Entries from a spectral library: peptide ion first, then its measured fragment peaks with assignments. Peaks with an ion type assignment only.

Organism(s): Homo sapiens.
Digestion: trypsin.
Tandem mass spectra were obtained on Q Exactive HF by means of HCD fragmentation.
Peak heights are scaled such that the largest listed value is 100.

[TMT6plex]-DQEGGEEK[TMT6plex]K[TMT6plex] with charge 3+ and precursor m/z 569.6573
230.1702 100.00% = cleaved tag / 345.1969 35.84% = b1
367.2704 7.98% = y2^2+ / 376.2755 31.70% = y1
431.7916 4.73% = y3^2+ / 445.2610 5.51% = a2
473.2557 13.36% = b2 / 553.3337 8.85% = y6^2+
563.9824 3.39% = precursor-NH3^3+ / 574.3040 6.29% = a3
602.2975 8.75% = b3 / 617.8556 4.78% = y7^2+
659.3190 6.05% = b4 / 673.3734 6.16% = y8-NH3^2+
681.8855 7.61% = y8^2+ / 716.3398 5.59% = b5
817.3875 4.69% = a6 / 845.3830 8.93% = b6
862.5787 2.70% = y3 / 946.4280 3.45% = a7
974.4254 7.15% = b7 / 1105.6603 4.05% = y6
Confidence: confident, 99%

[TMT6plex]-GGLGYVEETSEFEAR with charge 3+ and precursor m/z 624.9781
112.0872 9.90% = immonium R-NH3 / 120.0809 39.85% = immonium F
136.0757 77.13% = immonium Y / 158.0924 17.70% = y1-NH3
175.1189 34.41% = y1 / 229.1291 8.29% = y2-NH3
230.1700 52.05% = cleaved tag / 246.1560 31.53% = y2
344.2128 6.73% = b2 / 375.1987 6.84% = y3
429.3018 17.38% = a3 / 457.2966 24.06% = b3
505.2399 6.08% = y4-NH3 / 514.3186 91.72% = b4
522.2668 24.72% = y4 / 649.3868 65.94% = a5
651.3085 12.39% = y5 / 677.3818 100.00% = b5
738.3412 18.11% = y6 / 776.4509 17.57% = b6
839.3887 17.89% = y7 / 905.4926 10.46% = b7
968.4313 10.31% = y8 / 1097.4722 9.62% = y9
Confidence: confident, 99%

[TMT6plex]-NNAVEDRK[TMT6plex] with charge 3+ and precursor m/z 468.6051
112.0871 8.07% = immonium R-NH3 / 230.1701 100.00% = cleaved tag
258.1785 3.71% = y2-NH3^2+ / 266.6918 37.94% = y2^2+
316.2177 3.08% = a1 / 324.2052 19.85% = y3^2+
344.2134 13.15% = b1 / 376.2753 25.93% = y1
430.2603 5.20% = a2 / 458.2554 49.12% = b2
473.7791 6.40% = y6^2+ / 501.2976 19.57% = a3
515.3495 8.18% = y2-NH3 / 529.2930 43.33% = b3
600.3675 6.00% = a4 / 628.3626 16.64% = b4
630.3766 8.67% = y3-NH3 / 740.3785 2.57% = b5-NH3
757.4020 8.09% = b5 / 759.4174 14.65% = y4-NH3
776.4461 3.45% = y4 / 858.4811 3.23% = y5-NH3
872.4302 11.01% = b6 / 929.5206 3.27% = y6-NH3
Confidence: confident, 99%

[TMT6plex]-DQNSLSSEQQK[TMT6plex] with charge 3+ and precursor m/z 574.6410
147.0764 7.09% = internal SS-CO / 157.0608 10.78% = internal SS-H2O
173.1285 4.36% = internal SL-CO / 175.0713 4.46% = internal SS
189.0869 11.13% = internal SE-CO / 199.0714 7.34% = internal SE-H2O
201.1234 5.06% = internal SL / 217.0819 11.30% = internal SE
230.1702 53.22% = cleaved tag / 240.0977 22.67% = internal EQ-H2O
244.1575 5.90% = y2-NH3^2+ / 257.1243 2.78% = internal QQ
258.1084 4.32% = internal EQ / 345.1968 31.64% = b1
359.2492 2.67% = y1-NH3 / 376.2755 96.83% = y1
445.2601 9.62% = a2 / 473.2555 46.56% = b2
486.3238 9.05% = y2-H2O / 487.3076 39.26% = y2-NH3
504.3340 61.87% = y2 / 559.3037 17.53% = a3
570.2720 3.40% = b3-NH3 / 587.2985 74.61% = b3
614.3831 5.62% = y3-H2O / 615.3658 31.91% = y3-NH3
632.3926 29.93% = y3 / 646.3354 41.58% = a4
656.3199 47.39% = b4-H2O / 674.3304 100.00% = b4
743.4250 6.17% = y4-H2O / 759.4191 20.30% = a5
761.4348 6.74% = y4 / 769.4044 8.18% = b5-H2O
787.4140 24.83% = b5 / 846.4493 5.88% = a6
848.4678 7.43% = y5 / 856.4359 16.27% = b6-H2O
874.4467 17.99% = b6 / 918.4740 3.37% = y6-NH3
933.4830 2.95% = a7 / 935.4979 12.11% = y6
943.4682 12.63% = b7-H2O / 961.4796 4.08% = b7
1090.5198 3.93% = b8
Confidence: confident, 99%

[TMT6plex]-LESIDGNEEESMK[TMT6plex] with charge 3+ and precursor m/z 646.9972
145.0608 4.65% = internal DG-CO / 172.0716 8.44% = internal GN
173.0556 11.84% = internal DG / 189.0870 2.56% = internal ES-CO
199.0712 5.08% = internal ES-H2O / 216.0977 2.22% = internal NE-CO
217.0819 3.63% = internal ES / 226.0821 8.11% = internal NE-H2O
229.1182 3.40% = internal ID / 230.1702 54.54% = cleaved tag
231.0975 5.47% = internal EE-CO / 241.0818 20.66% = internal EE-H2O
244.0929 6.12% = internal NE / 259.0925 9.32% = internal EE
287.0985 3.06% = internal DGN / 315.2590 10.06% = a1
343.2539 20.73% = b1 / 359.2490 3.78% = y1-NH3
376.2755 100.00% = y1 / 444.3018 6.93% = a2
472.2967 45.75% = b2 / 507.3161 45.39% = y2
531.3338 12.04% = a3 / 541.3183 24.09% = b3-H2O
559.3290 76.14% = b3 / 576.3380 2.73% = y3-H2O
594.3482 65.79% = y3 / 644.4180 17.24% = a4
654.4020 11.08% = b4-H2O / 672.4128 30.54% = b4
705.3801 12.59% = y4-H2O / 723.3905 31.89% = y4
769.4298 2.80% = b5-H2O / 787.4394 61.25% = b5
834.4227 5.33% = y5-H2O / 844.4608 33.38% = b6
852.4335 14.54% = y5 / 930.5095 10.19% = a7
940.4939 3.41% = b7-H2O / 941.4820 2.94% = b7-NH3
958.5040 33.23% = b7 / 1059.5514 3.40% = a8
1070.5217 2.94% = b8-NH3 / 1087.5469 7.39% = b8
Confidence: confident, 99%

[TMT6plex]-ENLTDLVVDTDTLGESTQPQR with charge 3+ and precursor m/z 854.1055
112.0871 1.57% = immonium R-NH3 / 158.0923 2.55% = y1-NH3
159.0763 1.47% = internal GE-CO / 171.0763 3.31% = internal ST-H2O
171.1493 1.47% = internal VV-CO / 175.1190 17.83% = y1
187.0714 4.09% = internal GE / 187.1078 2.92% = internal VD-CO
187.1441 3.79% = internal LT-CO / 189.0870 5.85% = internal ST
197.1283 1.69% = internal LT-H2O / 198.1236 1.54% = internal QP-CO
199.0714 7.01% = internal TD-H2O / 199.1438 1.71% = internal VV
201.1235 3.31% = internal DL-CO / 215.1027 6.44% = internal VD
215.1390 2.29% = internal LT / 217.0819 15.76% = internal TD
226.1185 10.64% = internal QP / 229.1182 1.97% = internal DL
230.1132 1.64% = internal TQ / 230.1700 10.11% = cleaved tag
274.1030 1.60% = internal GES / 286.1509 3.30% = y2-NH3
298.1395 1.89% = internal VDT-H2O / 300.1189 4.78% = internal TDT-H2O
303.1772 2.08% = y2 / 312.1549 1.82% = internal LTD-H2O
316.1501 1.94% = internal VDT / 318.1290 1.84% = internal TDT
330.1655 1.58% = internal LTD / 359.2124 4.97% = b1
382.2200 1.49% = y3-H2O / 383.2038 16.00% = y3-NH3
400.2303 30.91% = y3 / 433.1562 2.33% = internal DTDT
473.2557 11.96% = b2 / 510.2785 2.07% = y4-H2O
511.2622 2.28% = y4-NH3 / 528.2883 4.95% = y4
558.3461 4.16% = a3 / 586.3397 12.48% = b3
629.3362 6.51% = y5 / 669.3780 1.43% = b4-H2O
687.3876 6.20% = b4 / 716.3681 15.93% = y6
784.4035 2.23% = b5-H2O / 802.4143 100.00% = b5
845.4114 8.40% = y7 / 884.4218 2.65% = y8-H2O
887.5039 3.99% = a6 / 902.4322 37.13% = y8
915.4985 52.73% = b6 / 986.5738 4.22% = a7
1014.5671 33.08% = b7 / 1015.5157 7.99% = y9
1113.6368 7.09% = b8 / 1116.5640 6.98% = y10
1228.6626 5.77% = b9 / 1231.5918 2.71% = y11
1332.6387 2.19% = y12 / 1447.6638 2.51% = y13
Confidence: confident, 99%